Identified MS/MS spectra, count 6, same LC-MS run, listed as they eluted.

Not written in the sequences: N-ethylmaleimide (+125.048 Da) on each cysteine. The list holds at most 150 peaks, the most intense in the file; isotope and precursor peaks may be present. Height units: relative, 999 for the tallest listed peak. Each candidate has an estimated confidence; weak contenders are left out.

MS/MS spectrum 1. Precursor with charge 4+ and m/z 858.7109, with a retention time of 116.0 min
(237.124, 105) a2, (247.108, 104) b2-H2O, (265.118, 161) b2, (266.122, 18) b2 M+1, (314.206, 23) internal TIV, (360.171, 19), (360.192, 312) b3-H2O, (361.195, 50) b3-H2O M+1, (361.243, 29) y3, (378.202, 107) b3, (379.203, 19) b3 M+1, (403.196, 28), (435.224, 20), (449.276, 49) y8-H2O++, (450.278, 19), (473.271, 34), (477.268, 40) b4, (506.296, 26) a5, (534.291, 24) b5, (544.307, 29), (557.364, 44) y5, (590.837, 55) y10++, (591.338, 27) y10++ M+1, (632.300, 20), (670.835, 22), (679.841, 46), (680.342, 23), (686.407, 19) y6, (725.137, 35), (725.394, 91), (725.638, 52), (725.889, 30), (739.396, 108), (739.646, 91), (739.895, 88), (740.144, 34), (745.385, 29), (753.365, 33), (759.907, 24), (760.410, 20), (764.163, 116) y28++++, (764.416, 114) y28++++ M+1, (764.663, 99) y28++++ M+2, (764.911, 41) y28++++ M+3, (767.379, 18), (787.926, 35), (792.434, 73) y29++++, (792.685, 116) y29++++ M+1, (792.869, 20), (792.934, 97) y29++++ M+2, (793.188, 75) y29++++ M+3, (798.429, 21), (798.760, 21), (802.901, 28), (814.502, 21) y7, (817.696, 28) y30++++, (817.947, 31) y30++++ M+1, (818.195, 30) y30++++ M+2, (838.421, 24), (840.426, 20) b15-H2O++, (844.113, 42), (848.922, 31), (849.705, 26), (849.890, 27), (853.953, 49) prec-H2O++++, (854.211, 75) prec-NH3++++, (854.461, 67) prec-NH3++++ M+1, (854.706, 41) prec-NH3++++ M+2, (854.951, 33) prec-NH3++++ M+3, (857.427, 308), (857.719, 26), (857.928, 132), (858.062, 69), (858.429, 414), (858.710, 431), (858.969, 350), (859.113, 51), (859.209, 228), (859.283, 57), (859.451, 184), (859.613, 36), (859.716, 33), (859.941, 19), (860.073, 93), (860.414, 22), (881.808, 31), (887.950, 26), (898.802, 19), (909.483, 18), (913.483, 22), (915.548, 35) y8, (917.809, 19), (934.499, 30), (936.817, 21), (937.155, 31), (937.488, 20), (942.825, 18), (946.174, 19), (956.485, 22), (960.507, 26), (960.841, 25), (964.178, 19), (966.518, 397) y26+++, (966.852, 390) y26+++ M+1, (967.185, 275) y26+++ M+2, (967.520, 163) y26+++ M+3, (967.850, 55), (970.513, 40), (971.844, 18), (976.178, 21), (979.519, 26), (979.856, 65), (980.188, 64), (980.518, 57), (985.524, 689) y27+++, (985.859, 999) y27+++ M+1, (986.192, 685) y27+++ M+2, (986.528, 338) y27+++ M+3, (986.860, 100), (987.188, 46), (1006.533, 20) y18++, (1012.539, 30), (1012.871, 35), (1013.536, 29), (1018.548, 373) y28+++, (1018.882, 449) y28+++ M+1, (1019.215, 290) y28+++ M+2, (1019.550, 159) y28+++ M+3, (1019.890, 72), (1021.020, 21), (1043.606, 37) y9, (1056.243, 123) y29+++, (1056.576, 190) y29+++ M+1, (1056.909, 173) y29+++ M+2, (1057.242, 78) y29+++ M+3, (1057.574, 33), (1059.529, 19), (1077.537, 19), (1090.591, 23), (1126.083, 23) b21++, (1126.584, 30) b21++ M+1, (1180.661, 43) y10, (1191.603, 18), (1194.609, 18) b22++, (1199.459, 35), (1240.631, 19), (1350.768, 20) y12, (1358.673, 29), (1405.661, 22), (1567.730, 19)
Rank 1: YTIVGPGTIHSHRDYNVAVAVHQTKEPVTLK at M+1
Estimated confidence: 0.90
Mods: none
Formula: C154H244N44O45
Calculated mass: 3429.8157 Da
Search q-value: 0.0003
Precursor neutral mass: 3430.814 Da (M+1 peak)

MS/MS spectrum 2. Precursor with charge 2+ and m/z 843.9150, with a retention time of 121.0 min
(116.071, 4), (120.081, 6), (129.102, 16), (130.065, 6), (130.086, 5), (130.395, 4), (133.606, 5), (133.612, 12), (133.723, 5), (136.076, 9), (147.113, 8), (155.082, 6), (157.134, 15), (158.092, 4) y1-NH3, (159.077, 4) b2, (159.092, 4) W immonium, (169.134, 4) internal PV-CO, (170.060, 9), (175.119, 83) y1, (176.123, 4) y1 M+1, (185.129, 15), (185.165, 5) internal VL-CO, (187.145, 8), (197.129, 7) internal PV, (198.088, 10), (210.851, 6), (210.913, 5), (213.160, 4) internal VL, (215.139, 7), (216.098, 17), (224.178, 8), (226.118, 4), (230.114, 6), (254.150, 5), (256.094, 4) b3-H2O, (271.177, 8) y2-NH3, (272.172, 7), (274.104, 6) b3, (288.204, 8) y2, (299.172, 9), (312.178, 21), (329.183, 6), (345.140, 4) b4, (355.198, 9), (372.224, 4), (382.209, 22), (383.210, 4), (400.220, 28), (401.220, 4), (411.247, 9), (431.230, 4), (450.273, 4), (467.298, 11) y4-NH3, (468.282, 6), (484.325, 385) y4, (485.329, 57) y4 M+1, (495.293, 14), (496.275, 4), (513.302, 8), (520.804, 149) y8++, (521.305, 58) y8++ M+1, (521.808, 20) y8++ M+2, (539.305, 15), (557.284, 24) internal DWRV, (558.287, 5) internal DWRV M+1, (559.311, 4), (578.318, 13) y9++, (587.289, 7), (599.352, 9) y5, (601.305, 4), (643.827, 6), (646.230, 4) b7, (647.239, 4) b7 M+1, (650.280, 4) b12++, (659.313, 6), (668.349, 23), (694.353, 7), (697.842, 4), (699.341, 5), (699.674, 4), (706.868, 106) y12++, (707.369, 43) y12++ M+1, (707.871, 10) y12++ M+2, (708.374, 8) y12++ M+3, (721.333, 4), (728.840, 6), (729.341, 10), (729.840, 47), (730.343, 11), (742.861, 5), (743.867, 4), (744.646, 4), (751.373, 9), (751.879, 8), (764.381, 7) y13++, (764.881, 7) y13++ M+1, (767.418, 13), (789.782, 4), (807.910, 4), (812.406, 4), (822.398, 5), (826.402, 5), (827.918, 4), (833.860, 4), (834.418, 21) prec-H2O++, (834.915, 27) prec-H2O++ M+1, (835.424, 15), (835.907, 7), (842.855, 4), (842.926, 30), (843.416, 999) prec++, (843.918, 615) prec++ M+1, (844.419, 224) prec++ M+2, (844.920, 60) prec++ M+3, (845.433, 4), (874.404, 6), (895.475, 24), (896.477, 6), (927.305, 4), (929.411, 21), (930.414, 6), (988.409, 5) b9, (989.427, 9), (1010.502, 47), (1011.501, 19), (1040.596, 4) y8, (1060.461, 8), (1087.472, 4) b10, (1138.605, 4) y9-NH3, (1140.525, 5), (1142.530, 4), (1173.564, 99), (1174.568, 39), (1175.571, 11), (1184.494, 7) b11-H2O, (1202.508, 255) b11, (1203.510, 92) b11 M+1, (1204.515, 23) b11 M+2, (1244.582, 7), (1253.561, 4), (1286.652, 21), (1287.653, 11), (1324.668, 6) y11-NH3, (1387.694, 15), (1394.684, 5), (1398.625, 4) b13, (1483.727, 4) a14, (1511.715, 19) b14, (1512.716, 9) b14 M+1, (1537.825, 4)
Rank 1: ASDAGEDWRVDPVLR at M+1
Estimated confidence: 0.99
Mods: none
Formula: C72H112N22O25
Calculated mass: 1684.8169 Da
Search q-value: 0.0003
Precursor neutral mass: 1685.815 Da (M+1 peak)

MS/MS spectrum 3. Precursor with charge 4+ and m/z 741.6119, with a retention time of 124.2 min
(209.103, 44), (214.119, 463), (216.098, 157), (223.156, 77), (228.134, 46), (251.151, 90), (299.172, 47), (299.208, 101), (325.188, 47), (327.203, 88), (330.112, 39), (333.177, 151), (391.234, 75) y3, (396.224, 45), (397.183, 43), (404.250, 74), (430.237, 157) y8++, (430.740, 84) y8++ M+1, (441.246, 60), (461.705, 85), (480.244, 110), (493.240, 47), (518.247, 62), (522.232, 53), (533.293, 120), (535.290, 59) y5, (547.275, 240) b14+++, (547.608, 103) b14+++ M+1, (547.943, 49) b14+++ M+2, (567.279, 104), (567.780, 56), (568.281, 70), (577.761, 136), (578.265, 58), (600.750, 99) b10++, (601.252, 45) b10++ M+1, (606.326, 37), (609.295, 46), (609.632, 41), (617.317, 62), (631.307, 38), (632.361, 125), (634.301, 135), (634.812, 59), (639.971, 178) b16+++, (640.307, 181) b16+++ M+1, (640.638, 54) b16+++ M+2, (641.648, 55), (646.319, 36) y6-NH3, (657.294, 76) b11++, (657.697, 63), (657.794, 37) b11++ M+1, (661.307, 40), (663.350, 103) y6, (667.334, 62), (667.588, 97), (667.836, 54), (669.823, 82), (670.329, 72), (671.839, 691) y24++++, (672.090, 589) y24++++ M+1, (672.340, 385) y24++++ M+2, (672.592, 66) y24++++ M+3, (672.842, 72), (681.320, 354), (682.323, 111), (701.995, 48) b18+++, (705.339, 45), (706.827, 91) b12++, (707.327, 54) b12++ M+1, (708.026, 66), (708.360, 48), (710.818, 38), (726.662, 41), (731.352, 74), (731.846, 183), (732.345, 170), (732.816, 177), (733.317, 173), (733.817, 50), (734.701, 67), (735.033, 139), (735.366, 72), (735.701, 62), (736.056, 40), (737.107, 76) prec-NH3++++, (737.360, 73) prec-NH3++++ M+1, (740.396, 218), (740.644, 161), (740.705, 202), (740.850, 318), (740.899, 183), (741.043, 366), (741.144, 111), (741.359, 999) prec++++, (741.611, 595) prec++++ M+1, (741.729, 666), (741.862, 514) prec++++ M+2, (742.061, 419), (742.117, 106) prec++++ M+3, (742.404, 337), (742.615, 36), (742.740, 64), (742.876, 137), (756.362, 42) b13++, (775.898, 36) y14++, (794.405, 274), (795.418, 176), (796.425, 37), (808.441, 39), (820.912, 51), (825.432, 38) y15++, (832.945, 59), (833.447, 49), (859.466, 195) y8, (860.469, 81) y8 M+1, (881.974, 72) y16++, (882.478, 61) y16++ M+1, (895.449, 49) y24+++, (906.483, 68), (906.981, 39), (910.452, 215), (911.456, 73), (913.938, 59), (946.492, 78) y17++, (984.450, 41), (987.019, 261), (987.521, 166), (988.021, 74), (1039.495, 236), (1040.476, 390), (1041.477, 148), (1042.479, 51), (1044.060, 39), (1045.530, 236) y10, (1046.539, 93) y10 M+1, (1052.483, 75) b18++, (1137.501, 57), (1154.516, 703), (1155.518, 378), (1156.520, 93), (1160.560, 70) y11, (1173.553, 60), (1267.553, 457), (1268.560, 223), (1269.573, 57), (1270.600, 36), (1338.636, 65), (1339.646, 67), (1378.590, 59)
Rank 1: YDPREEGSHELVVKYN(+0.98)GEPVQGSPFK at M+1
Estimated confidence: 0.90
Mods: deamidation on N16
Formula: C132H196N34O44
Calculated mass: 2961.4145 Da
Precursor neutral mass: 2962.418 Da (M+1 peak)

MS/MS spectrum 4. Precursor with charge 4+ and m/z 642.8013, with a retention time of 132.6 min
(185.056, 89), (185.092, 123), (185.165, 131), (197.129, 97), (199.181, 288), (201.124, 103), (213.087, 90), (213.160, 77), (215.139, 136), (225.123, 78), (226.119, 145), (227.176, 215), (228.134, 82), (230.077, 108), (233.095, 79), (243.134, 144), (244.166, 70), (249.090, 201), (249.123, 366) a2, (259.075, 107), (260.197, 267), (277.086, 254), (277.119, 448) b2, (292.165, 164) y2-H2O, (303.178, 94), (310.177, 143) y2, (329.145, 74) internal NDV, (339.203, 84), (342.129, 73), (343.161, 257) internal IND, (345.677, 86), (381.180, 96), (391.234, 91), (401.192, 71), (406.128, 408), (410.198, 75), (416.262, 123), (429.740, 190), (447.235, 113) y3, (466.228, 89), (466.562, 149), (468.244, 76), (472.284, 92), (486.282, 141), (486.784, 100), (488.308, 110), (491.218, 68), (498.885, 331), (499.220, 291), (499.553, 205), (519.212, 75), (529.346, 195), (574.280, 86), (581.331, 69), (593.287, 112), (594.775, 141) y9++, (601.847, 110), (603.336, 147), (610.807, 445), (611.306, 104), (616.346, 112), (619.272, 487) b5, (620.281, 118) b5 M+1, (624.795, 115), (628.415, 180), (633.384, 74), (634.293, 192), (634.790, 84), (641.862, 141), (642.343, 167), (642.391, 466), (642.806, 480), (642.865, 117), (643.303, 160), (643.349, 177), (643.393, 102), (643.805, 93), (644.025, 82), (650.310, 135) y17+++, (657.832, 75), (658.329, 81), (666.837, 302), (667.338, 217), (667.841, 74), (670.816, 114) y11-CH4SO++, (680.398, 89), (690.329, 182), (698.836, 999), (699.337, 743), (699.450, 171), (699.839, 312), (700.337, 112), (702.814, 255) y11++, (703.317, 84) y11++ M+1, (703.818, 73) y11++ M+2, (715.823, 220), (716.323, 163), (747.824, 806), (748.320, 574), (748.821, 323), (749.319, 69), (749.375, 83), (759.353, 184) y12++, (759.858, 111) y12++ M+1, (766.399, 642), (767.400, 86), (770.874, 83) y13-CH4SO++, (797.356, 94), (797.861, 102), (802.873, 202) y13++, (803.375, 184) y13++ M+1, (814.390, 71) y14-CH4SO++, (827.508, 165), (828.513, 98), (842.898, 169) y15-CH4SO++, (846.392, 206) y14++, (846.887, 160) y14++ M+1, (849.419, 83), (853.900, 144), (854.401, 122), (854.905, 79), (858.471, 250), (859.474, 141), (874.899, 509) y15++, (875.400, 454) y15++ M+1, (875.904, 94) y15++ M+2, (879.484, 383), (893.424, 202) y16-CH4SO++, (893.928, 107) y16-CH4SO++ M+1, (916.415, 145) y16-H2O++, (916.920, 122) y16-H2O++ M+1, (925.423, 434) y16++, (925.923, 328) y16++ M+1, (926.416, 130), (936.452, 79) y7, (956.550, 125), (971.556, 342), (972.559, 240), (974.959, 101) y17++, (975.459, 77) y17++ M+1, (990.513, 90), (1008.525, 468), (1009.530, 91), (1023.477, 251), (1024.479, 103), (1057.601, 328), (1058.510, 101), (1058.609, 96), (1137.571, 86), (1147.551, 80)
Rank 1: FEINDVTGSSLTDHDM(+15.99)TQLHYK at M+1
Estimated confidence: 0.99
Mods: oxidation on M16
Formula: C110H167N29O40S
Calculated mass: 2566.1646 Da
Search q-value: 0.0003
Precursor neutral mass: 2567.176 Da (M+1 peak)

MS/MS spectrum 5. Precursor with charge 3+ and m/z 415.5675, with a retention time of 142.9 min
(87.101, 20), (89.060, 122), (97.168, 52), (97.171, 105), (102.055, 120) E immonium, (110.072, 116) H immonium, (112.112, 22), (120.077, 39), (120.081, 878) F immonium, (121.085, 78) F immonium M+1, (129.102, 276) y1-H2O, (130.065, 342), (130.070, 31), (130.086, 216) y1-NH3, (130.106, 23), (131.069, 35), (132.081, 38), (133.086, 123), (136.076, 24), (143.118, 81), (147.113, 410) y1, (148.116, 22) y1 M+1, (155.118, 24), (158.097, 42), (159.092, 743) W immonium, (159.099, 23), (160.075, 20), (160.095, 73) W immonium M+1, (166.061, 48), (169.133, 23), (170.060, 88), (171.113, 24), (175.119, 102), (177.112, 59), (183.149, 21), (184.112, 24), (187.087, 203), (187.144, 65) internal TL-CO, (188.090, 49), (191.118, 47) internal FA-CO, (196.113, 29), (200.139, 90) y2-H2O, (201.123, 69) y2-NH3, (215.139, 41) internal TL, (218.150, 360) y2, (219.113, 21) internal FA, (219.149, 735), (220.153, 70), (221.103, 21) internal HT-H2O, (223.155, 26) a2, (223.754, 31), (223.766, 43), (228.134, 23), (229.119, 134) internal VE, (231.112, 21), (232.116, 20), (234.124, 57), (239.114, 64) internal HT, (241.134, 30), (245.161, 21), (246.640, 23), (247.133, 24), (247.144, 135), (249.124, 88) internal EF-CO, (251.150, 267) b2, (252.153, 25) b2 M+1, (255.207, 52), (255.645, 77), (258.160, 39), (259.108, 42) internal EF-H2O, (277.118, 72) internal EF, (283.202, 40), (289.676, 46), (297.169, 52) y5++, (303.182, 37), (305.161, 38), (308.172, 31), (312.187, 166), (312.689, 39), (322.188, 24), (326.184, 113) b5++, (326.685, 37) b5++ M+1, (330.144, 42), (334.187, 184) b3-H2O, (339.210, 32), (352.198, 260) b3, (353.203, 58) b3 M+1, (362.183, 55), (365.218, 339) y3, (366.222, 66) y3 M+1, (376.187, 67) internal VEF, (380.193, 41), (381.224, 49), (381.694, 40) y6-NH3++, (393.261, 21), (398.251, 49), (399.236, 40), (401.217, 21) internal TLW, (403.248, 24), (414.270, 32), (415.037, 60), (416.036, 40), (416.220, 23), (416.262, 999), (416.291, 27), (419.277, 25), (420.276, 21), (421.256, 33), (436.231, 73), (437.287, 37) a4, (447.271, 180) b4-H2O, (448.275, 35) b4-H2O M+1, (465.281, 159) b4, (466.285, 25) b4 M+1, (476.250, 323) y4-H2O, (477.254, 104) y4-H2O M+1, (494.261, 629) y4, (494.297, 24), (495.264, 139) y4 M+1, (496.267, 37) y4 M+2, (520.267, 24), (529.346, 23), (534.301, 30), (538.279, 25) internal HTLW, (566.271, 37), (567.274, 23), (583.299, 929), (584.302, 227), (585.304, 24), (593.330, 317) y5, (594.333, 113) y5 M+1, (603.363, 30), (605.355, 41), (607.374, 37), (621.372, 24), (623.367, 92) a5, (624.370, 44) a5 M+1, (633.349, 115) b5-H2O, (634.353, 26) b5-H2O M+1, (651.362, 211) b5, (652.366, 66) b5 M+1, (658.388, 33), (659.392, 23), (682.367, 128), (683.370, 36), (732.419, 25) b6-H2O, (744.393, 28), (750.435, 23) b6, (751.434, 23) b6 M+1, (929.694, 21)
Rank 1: LHTLWVEFAK at M+1
Estimated confidence: 0.99
Mods: none
Formula: C61H90N14O14
Calculated mass: 1242.6761 Da
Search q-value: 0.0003
Precursor neutral mass: 1243.681 Da (M+1 peak)

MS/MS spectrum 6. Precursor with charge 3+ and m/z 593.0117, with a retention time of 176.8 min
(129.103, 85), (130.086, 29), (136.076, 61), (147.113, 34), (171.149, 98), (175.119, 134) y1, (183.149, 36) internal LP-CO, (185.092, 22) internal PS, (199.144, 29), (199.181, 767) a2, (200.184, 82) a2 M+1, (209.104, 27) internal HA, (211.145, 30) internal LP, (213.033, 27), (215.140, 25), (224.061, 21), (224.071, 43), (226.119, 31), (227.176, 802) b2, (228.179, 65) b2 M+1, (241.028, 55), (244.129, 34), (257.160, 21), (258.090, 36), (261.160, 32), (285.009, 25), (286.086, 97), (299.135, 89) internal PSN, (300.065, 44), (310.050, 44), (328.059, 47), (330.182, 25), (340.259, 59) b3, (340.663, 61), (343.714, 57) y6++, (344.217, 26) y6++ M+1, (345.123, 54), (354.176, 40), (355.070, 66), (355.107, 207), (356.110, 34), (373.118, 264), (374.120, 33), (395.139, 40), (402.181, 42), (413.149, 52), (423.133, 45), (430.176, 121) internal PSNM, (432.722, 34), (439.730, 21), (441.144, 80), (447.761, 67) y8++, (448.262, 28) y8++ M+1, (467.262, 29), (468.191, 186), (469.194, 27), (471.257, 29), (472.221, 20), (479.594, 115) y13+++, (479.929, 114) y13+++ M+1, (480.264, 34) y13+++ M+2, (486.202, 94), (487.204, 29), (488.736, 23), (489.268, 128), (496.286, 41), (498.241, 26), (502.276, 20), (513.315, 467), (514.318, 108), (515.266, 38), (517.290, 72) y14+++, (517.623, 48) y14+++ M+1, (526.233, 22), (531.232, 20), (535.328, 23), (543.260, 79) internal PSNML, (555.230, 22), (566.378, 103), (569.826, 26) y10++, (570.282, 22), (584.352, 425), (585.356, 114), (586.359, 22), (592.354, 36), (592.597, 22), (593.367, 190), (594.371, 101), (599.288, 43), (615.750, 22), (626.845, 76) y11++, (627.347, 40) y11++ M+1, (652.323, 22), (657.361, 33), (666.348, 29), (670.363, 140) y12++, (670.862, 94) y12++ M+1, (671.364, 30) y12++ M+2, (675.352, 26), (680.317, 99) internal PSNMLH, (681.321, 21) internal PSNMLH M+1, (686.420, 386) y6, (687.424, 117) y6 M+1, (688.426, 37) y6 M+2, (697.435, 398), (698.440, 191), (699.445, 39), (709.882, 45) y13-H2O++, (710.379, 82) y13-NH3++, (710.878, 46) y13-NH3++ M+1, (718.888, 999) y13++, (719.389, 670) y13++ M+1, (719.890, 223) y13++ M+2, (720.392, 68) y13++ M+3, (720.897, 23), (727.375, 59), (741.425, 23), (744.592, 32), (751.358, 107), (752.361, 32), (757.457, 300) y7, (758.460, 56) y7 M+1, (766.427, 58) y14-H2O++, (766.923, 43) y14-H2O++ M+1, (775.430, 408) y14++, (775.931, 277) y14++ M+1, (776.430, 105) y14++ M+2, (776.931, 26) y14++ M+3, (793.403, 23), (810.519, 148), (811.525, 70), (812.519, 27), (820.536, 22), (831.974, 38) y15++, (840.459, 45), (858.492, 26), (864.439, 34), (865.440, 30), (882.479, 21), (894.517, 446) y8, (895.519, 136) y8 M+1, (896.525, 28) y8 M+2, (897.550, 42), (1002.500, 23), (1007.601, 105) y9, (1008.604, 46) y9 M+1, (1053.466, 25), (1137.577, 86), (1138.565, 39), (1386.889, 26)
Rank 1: ILLPSNMLHAPTTVLR at M+1
Estimated confidence: 0.99
Mods: none
Formula: C80H138N22O21S
Calculated mass: 1775.0128 Da
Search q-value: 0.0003
Precursor neutral mass: 1776.013 Da (M+1 peak)

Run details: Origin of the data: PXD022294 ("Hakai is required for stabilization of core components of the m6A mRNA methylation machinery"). The material is from Drosophila melanogaster. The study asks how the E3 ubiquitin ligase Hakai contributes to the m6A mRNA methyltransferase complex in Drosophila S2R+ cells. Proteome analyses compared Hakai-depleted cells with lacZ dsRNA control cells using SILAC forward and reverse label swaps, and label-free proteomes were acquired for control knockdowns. Protease used: trypsin. MS2 spectra: HCD, acquired on Q Exactive Plus.